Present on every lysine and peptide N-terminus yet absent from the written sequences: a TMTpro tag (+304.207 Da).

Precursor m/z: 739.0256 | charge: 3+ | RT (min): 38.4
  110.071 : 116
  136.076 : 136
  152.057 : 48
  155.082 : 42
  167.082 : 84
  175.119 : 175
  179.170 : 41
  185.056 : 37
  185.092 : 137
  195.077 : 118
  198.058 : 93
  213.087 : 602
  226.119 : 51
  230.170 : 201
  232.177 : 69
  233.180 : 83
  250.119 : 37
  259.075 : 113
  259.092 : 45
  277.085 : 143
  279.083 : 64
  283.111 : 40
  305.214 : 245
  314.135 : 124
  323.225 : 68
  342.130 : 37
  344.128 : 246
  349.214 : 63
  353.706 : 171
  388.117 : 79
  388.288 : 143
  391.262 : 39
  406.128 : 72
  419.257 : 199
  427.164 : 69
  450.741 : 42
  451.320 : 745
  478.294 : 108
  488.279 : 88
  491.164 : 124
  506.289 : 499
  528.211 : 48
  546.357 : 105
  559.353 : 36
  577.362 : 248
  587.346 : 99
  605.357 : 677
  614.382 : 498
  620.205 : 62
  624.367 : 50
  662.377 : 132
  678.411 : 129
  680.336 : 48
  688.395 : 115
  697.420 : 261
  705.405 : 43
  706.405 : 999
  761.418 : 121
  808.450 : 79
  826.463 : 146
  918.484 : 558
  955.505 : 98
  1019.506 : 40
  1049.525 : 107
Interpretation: NSVTPDMM(ox)EEM(ox)YK
Match confidence: very likely
Theoretical neutral mass: 2214.0504 Da
Precursor mass error: +2.1 ppm
Matched intensity: 77%
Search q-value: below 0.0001
From protein: Large ribosomal subunit protein uL18 (RPL5, P46777)
Protein positions: 229-241
Protein's organism: Homo sapiens
Measured neutral mass: 2214.055 Da
Peaks accounted for: 136.076 -> imm Y; 185.092 -> int. PD-CO; 213.087 -> int. PD; 259.075 -> int. M(ox)E-H2O; 259.092 -> int. EE; 277.085 -> int. M(ox)E; 279.083 -> int. MM(ox); 305.214 -> intact tag; 314.135 -> int. TPD; 344.128 -> int. PDM; 388.117 -> int. M(ox)EE-H2O; 391.262 -> a1; 406.128 -> int. M(ox)EE; 419.257 -> b1; 451.320 -> y1; 478.294 -> a2; 488.279 -> b2-H2O; 491.164 -> int. PDMM(ox); 506.289 -> b2; 577.362 -> a3; 587.346 -> b3-H2O; 605.357 -> b3; 614.382 -> y2; 620.205 -> int. PDMM(ox)E; 678.411 -> a4; 688.395 -> b4-H2O; 697.420 -> y3-CH4SO; 706.405 -> b4; 761.418 -> y3; 826.463 -> y4-CH4SO; 918.484 -> b6; 955.505 -> y5-CH4SO; 1019.506 -> y5; 1049.525 -> b7

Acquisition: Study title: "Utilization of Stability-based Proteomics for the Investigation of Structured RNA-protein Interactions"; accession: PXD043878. Sample from Homo sapiens. Sample conditions: strain: LNCaP; material: nuclear lysate. enzyme=trypsin. Acquisition details: instrument Orbitrap Exploris 480, fragmentation HCD.